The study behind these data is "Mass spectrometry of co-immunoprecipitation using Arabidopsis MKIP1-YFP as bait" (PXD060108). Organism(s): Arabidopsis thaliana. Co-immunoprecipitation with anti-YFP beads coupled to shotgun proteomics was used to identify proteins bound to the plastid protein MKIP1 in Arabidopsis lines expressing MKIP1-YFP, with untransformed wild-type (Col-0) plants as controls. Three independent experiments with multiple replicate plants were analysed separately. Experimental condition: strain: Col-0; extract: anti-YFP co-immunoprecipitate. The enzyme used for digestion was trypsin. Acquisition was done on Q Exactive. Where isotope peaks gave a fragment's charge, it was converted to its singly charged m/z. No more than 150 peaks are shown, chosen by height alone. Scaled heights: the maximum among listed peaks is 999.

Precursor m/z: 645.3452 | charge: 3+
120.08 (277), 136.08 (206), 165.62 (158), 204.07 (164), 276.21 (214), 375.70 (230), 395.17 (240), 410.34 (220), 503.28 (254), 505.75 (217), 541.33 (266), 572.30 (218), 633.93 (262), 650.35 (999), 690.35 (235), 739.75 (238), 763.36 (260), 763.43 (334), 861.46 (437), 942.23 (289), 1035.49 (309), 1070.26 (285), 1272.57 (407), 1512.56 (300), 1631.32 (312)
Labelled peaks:
ion	m/z
y5	503.28
y6 +F	650.35
y7 +L	763.43
b7	861.46
Imm-F	120.08
Imm-Y	136.08
Shortlist:
- FEARPFLFYLFAVDAK: 90%
PTMs: none
Precursor error: -0.0 ppm
Share of listed intensity explained: 34%
Cleavages seen: 4 of 15
Precursor neutral mass: 1933.014 Da